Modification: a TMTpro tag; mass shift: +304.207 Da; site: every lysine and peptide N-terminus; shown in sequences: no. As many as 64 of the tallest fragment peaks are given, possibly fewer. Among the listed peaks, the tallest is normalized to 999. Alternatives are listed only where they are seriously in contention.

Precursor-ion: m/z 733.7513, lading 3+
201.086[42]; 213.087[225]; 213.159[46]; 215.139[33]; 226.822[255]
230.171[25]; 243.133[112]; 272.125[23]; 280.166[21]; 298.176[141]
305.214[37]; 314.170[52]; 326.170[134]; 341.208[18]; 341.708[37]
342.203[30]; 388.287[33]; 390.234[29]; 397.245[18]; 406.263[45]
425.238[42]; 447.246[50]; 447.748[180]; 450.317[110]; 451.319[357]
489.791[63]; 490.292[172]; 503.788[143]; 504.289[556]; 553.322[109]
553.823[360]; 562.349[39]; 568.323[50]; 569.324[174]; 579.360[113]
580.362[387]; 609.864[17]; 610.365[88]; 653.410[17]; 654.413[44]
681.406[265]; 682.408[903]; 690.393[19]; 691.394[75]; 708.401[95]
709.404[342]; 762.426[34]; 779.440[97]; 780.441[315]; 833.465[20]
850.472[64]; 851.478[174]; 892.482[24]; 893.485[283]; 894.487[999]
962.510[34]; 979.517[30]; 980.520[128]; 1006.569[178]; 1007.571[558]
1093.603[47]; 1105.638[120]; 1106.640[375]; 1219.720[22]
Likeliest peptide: TYLPDIVIEAAEEK
Assignment confidence: confident
Not ruled out: nothing close
PTMs: only the fixed ones | Molecular formula: C88[13C]14H165N17[15N]4O31 | Calculated monoisotopic mass: 2198.2331 Da | Mass error: -0.5 ppm | Bonds covered: 12 of 13 | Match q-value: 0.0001 | Protein: Putative pilus assembly transmembrane protein (PilQ, Q6MRH2) | Species: Bdellovibrio bacteriovorus
Fragment matches:
m/z 201.086: internal EA
m/z 213.087: internal PD
m/z 213.159: internal IV
m/z 215.139: internal IE-CO
m/z 243.133: internal IE
m/z 272.125: internal EAA
m/z 305.214: cleaved tag
m/z 314.170: internal IEA
m/z 326.170: internal LPD
m/z 342.203: internal VIE
m/z 406.263: b1
m/z 425.238: internal PDIV
m/z 451.319: y1
m/z 562.349: y2-H2O
m/z 569.324: b2
m/z 580.362: y2
m/z 654.413: a3
m/z 682.408: b3
m/z 691.394: y3-H2O
m/z 709.404: y3
m/z 762.426: y4-H2O
m/z 780.441: y4
m/z 833.465: y5-H2O
m/z 851.478: y5
m/z 894.487: b5
m/z 962.510: y6-H2O
m/z 980.520: y6
m/z 1007.571: b6
m/z 1093.603: y7
m/z 1106.640: b7
m/z 1219.720: b8

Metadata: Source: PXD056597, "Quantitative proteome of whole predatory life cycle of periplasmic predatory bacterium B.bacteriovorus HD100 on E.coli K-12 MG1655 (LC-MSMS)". This one is from Bdellovibrio bacteriovorus HD100. The sample: strain: HD100 and K-12 MG1655; material: cell pellet; genotype: wild type; medium: Ca/HEPES buffer. The peptides come from proteins digested with trypsin. The spectra were recorded on Orbitrap Fusion Lumos.